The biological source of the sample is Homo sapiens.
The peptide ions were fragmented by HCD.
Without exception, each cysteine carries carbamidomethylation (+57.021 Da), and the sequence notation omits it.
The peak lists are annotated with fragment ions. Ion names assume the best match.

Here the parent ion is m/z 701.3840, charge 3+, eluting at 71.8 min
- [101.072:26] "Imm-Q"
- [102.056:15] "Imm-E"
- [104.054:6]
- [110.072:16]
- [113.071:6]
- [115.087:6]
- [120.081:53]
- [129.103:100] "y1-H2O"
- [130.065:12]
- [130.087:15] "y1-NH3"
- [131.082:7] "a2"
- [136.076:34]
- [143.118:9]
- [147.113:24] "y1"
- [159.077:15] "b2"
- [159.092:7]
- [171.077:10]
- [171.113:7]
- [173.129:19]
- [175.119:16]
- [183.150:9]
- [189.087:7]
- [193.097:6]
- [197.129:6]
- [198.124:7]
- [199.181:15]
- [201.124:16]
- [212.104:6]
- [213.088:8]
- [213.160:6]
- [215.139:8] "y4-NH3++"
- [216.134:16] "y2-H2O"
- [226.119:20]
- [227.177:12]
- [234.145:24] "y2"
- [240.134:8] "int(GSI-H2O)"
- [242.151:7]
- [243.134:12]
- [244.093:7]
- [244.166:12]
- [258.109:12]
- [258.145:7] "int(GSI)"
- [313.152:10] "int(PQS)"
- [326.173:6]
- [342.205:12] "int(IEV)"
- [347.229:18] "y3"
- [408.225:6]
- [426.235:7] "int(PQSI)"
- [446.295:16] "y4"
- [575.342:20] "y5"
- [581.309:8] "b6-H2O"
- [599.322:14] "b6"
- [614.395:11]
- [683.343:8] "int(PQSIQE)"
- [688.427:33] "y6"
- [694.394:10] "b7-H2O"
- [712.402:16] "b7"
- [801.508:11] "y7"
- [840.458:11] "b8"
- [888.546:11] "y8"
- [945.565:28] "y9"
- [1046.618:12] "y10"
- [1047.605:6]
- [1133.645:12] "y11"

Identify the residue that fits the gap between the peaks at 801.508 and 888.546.
The spacing comes out at 87.038. That corresponds to serine (S), residue mass 87.032.

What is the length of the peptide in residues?
The peptide is 20 residues long.

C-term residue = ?
Lysine (K)

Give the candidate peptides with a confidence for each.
{"ASKPQSIQESTGSIIEVLSK": 0.99}

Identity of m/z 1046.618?
Ion y10 is the peak at m/z 1046.618: the last 10 residues (TGSIIEVLSK), charge 1+.

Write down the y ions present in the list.
y1, y2, y3, y4, y5, y6, y7, y8, y9, y10 and y11.